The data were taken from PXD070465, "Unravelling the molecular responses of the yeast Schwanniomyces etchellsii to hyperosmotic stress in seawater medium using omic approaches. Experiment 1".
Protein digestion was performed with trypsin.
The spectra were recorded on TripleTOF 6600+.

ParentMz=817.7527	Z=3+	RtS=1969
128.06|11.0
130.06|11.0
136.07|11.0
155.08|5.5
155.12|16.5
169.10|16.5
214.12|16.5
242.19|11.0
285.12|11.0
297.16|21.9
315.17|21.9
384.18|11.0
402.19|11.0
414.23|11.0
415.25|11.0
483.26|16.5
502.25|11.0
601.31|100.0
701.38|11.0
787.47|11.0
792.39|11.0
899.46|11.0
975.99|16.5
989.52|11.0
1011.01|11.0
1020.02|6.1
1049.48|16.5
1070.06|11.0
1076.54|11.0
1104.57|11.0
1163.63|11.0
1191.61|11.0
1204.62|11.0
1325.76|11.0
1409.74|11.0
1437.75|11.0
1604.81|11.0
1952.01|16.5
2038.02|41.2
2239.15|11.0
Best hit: VNTVSPGYIKTEISDFVPPEMK
How sure: highly likely, 90%
Mods: none; Error: -1.6 ppm; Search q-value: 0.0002; Residues the ladder does not order: V1-N2, P6-I13, S14-D15, F16-V17, P18-K22
Fragment matches: y5 (601.31), y9 (1049.48), y17^2+ (975.99), y18 (2038.02), b2 (214.12), b3 (315.17), b4 (414.23), b15 (1604.81), y18-NH3^2+ (1011.01), b3-H2O (297.16), b5-H2O (483.26), imm Y (136.07)